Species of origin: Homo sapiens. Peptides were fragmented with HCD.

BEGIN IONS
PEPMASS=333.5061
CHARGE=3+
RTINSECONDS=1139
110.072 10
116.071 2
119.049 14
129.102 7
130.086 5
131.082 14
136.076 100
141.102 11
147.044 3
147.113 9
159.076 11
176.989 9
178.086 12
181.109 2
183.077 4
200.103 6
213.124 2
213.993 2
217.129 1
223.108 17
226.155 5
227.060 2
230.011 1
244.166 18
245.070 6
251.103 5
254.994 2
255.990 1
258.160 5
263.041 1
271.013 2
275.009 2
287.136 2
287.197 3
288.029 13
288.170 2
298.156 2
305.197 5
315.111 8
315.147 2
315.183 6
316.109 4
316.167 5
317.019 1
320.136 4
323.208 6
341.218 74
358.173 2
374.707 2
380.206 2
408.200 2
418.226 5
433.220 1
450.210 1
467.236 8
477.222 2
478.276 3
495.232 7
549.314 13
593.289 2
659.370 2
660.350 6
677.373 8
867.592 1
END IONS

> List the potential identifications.
YSAQAHPPK
Reliability: 0.99
Next best: n/a

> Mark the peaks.
110.072 immonium H
129.102 y1-H2O
130.086 y1-NH3
131.082 int(SA-CO)
136.076 immonium Y
147.113 y1
159.076 int(SA)
200.103 int(AQ)
223.108 a2
226.155 y2-H2O
244.166 y2
251.103 b2
287.136 int(SAQ)
323.208 y3-H2O
341.218 y3
358.173 int(SAQA)
374.707 y7 2+
408.200 int(AQAH)
418.226 y8 2+
478.276 y4
549.314 y5
660.350 y6-NH3
677.373 y6

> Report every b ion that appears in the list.
b2.